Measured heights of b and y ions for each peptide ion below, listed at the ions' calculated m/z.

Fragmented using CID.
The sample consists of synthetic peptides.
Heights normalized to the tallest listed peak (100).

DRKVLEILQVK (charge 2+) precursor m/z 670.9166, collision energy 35
246.1812;9 y2
272.1353;4 b2
306.6950;1 b5^2
365.2289;1 y6^2
371.2163;3 b6^2
374.2398;6 y3
400.2303;4 b3
421.7709;2 y7^2
427.7584;6 b7^2
471.3051;7 y8^2
484.3004;11 b8^2
487.3239;13 y4
499.2987;8 b4
535.3526;4 y9^2
548.3297;16 b9^2
597.8639;15 b10^2
600.4079;21 y5
612.3828;18 b5
613.4032;100 y10^2
729.4505;7 y6
741.4254;32 b6
842.5346;10 y7
854.5094;24 b7
941.6030;10 y8
967.5935;28 b8
1069.6980;10 y9
1095.6521;35 b9
1194.7205;17 b10
1225.7991;1 y10

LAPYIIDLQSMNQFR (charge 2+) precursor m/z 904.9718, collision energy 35
282.1812;1 b3
322.1874;3 y2
445.2445;2 b4
450.2459;3 y3
512.2557;1 y8^2
558.3286;7 b5
564.2889;14 y4
626.3112;1 y10^2
671.4127;9 b6
682.8532;1 y11^2
695.3293;7 y5
764.3848;1 y12^2
782.3614;25 y6
786.4396;6 b7
812.9113;100 y13^2
848.4298;2 y14^2
899.5237;1 b8
910.4200;7 y7
1023.5040;8 y8
1027.5823;13 b9
1114.6143;4 b10
1138.5310;17 y9
1245.6548;5 b11
1251.6150;17 y10
1359.6978;2 b12
1364.6991;3 y11
1487.7562;3 b13
1527.7625;1 y12
1624.8152;1 y13
1634.8247;3 b14

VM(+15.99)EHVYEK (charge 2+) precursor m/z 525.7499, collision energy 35
247.1111;4 b2
257.1099;13 b4^2
276.1554;28 y2
306.6441;9 b5^2
338.1767;16 y5^2
376.1537;9 b3
388.1758;13 b6^2
402.6980;28 y6^2
439.2187;79 y3
452.6971;30 b7^2
476.2157;100 y7^2
513.2126;61 b4
538.2871;16 y4
612.2810;12 b5
675.3461;37 y5
775.3444;40 b6
804.3887;60 y6
904.3869;74 b7
951.4241;37 y7

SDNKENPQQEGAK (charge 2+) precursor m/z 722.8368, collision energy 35
218.1499;1 y2
275.1714;6 y3
317.1092;1 b3
393.1748;1 b7^2
404.2140;7 y4
436.2170;1 y8^2
445.2041;5 b4
500.7383;1 y9^2
521.2334;1 b9^2
532.2725;6 y5
564.7858;12 y10^2
574.2467;20 b5
585.7547;1 b10^2
621.8073;100 y11^2
649.7840;5 b12^2
660.3311;5 y6
679.3207;3 y12^2
688.2897;31 b6
757.3839;62 y7
785.3424;3 b7
871.4268;50 y8
913.4010;5 b8
1000.4694;45 y9
1041.4596;6 b9
1128.5643;4 y10
1170.5022;10 b10
1227.5237;1 b11
1242.6073;1 y11
1298.5608;5 b12

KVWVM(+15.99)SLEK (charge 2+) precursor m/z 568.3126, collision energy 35
228.1707;11 b2
257.1628;1 b4^2
276.1554;2 y2
312.1571;1 y5^2
361.6913;1 y6^2
374.1965;1 b6^2
389.2395;2 y3
414.2500;4 b3
454.7310;3 y7^2
476.2715;5 y4
495.2599;1 b8^2
504.2652;2 y8^2
513.3184;5 b4
623.3069;12 y5
660.3538;2 b5
722.3753;19 y6
747.3858;2 b6
860.4698;6 b7
908.4546;100 y7
989.5125;14 b8
1007.5230;50 y8

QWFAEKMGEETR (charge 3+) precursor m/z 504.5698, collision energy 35
175.1190;3 y1
203.1082;1 y3^2
267.6295;1 y4^2
276.1666;23 y2
296.1403;5 y5^2
315.1452;9 b2
361.6605;11 y6^2
405.2092;17 y3
425.7080;100 y7^2
461.2180;4 b7^2
462.2136;7 b3
490.2293;85 y8^2
525.7479;91 y9^2
533.2507;1 b4
534.2518;9 y4
554.2501;1 b9^2
591.2733;34 y5
599.2820;85 y10^2
618.7713;6 b10^2
662.2933;7 b5
692.3217;4 y11^2
722.3138;10 y6
790.3882;2 b6
850.4088;1 y7
921.4287;1 b7

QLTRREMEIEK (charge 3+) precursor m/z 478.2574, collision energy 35
147.1128;6 y1
195.1234;6 y3^2
242.1499;1 b2
250.1530;1 b4^2
276.1554;2 y2
325.1649;1 y5^2
328.2036;2 b5^2
343.1976;2 b3
389.2395;5 y3
392.7249;8 b6^2
458.2451;4 b7^2
499.2987;1 b4
518.2820;1 y4
522.7664;24 b8^2
545.7873;1 y8^2
579.3084;25 b9^2
596.3112;3 y9^2
643.8297;100 b10^2
649.3225;3 y5
652.8532;32 y10^2
655.3998;1 b5
778.3651;1 y6
784.4424;1 b6
915.4829;1 b7
1044.5255;1 b8
1157.6095;1 b9

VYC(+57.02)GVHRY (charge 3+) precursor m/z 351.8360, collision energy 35
182.0812;1 y1
238.1242;1 y3^2
263.1390;8 b2
287.6584;1 y4^2
316.1692;2 y5^2
338.1823;1 y2
358.6629;1 b6^2
396.1845;80 y6^2
423.1697;1 b3
436.7134;1 b7^2
475.2412;3 y3
477.7162;100 y7^2
480.1911;1 b4
574.3096;1 y4
579.2595;1 b5
631.3311;2 y5
716.3185;1 b6
791.3617;1 y6

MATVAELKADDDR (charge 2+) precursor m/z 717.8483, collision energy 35
203.0849;1 b2
290.1459;71 y2
304.1326;6 b3
360.1696;1 y6^2
403.2010;3 b4
405.1729;19 y3
416.7116;1 y7^2
458.2520;1 b9^2
474.2381;2 b5
481.2329;1 y8^2
516.7515;8 y9^2
520.1998;12 y4
566.2856;14 y10^2
573.2790;3 b11^2
591.2369;64 y5
603.2807;7 b6
616.8095;40 y11^2
630.7925;1 b12^2
652.3281;10 y12^2
719.3318;1 y6
832.4159;41 y7
844.4597;4 b8
915.4968;12 b9
961.4585;40 y8
1030.5238;19 b10
1032.4956;57 y9
1131.5641;9 y10
1145.5507;100 b11
1232.6117;5 y11
1260.5776;15 b12
1303.6488;1 y12

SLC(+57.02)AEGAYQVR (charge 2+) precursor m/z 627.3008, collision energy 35
175.1190;1 y1
201.1234;1 b2
274.1874;3 y2
318.6768;1 y5^2
347.1876;1 y6^2
361.1540;6 b3
402.2459;4 y3
432.1911;4 b4
447.2274;1 y8^2
527.2427;22 y9^2
561.2337;9 b5
565.3093;13 y4
583.7848;6 y10^2
618.2552;100 b6
636.3464;5 y5
689.2923;7 b7
693.3679;19 y6
822.4105;13 y7
852.3557;4 b8
893.4476;8 y8
980.4142;4 b9
1053.4781;4 y9
1079.4827;7 b10

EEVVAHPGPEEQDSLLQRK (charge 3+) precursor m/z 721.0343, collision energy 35
216.1399;1 y3^2
259.0925;3 b2
272.6819;1 y4^2
303.2139;2 y2
329.2239;1 y5^2
333.1663;1 b6^2
358.1609;3 b3
372.7400;12 y6^2
410.2034;1 b8^2
430.2534;2 y7^2
431.2725;3 y3
457.2293;1 b4
494.2827;3 y8^2
523.2511;1 b10^2
528.2664;3 b5
544.3566;6 y4
558.8040;5 y9^2
587.7724;1 b11^2
623.3253;1 y10^2
651.8017;1 b12^2
657.4406;4 y5
665.3253;12 b6
671.8517;2 y11^2
700.3624;10 y12^2
709.3151;9 b13^2
744.4727;8 y6
748.8888;100 y13^2
762.3781;1 b7
809.3732;3 b15^2
817.4183;31 y14^2
852.9368;34 y15^2
859.4996;5 y7
865.9152;1 b16^2
916.4523;1 b9
987.5582;2 y8
1045.4949;1 b10
1116.6007;1 y9
1174.5375;1 b11
1245.6433;1 y10
1302.5961;1 b12
1342.6962;1 y11
1399.7175;3 y12
1417.6230;1 b13
1496.7704;1 y13
1504.6550;1 b14
1704.8663;1 y15
1730.8231;1 b16

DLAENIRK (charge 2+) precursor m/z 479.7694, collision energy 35
147.1128;5 y1
229.1183;44 b2
300.1554;16 b3
303.2139;11 y2
330.1954;4 y5^2
365.7140;93 y6^2
406.7167;1 b7^2
416.2980;13 y3
422.2560;100 y7^2
429.1980;6 b4
530.3409;50 y4
543.2409;2 b5
656.3250;5 b6
659.3835;60 y5
730.4206;86 y6
812.4261;21 b7
843.5047;1 y7

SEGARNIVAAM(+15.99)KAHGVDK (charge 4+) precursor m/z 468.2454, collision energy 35
147.1128;7 y1
181.1077;1 y3^2
209.4467;1 y6^3
217.0819;50 b2
251.1244;1 b5^2
252.1451;1 y7^3
262.1397;4 y2
274.1034;3 b3
278.1479;2 y5^2
301.1569;1 y8^3
308.1459;5 b6^2
313.6665;4 y6^2
324.8359;5 y9^3
345.1405;4 b4
348.5149;35 y10^3
361.2082;4 y3
364.6879;50 b7^2
377.7140;2 y7^2
381.5378;31 y11^3
414.2221;69 b8^2
418.2296;16 y4
419.2324;13 y12^3
439.2311;11 b13^3
449.7407;46 b9^2
451.2317;19 y8^2
457.2467;32 y13^3
484.9174;10 b14^3
485.2592;10 b10^2
486.7502;30 y9^2
501.2416;8 b5
509.2804;20 y14^3
532.9595;27 y15^3
536.9473;8 b16^3
555.2885;11 y5
558.7770;7 b11^2
571.8030;100 y11^2
575.2897;46 b17^3
594.9808;15 y17^3
615.2845;16 b6
622.8244;6 b12^2
626.3256;12 y6
628.3450;17 y12^2
658.3430;4 b13^2
685.3665;5 y13^2
726.8724;1 b14^2
728.3686;46 b7
754.4206;17 y7
755.3832;3 b15^2
763.4170;4 y14^2
798.9355;1 y15^2
804.9174;1 b16^2
827.4370;8 b8
827.4463;8 y16^2
898.4741;4 b9
901.4560;1 y8
969.5112;1 b10
972.4931;1 y9
1043.5303;1 y10
1116.5466;1 b11

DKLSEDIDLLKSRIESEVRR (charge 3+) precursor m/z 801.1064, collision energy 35
244.1292;4 b2
280.1692;1 y4^2
287.1476;1 b5^2
323.6852;3 y5^2
331.2201;1 y2
357.2133;10 b3
388.2065;1 y6^2
401.2031;1 b7^2
430.2885;5 y3
444.2453;4 b4
515.2586;1 b9^2
522.7991;2 y8^2
559.3311;3 y4
566.3151;8 y9^2
571.8006;4 b10^2
573.2878;6 b5
630.3625;6 y10^2
646.3631;10 y5
679.3641;3 b12^2
686.9046;8 y11^2
688.3148;16 b6
743.4467;100 y12^2
757.4147;31 b13^2
775.4057;12 y6
800.9601;1 y13^2
801.3989;1 b7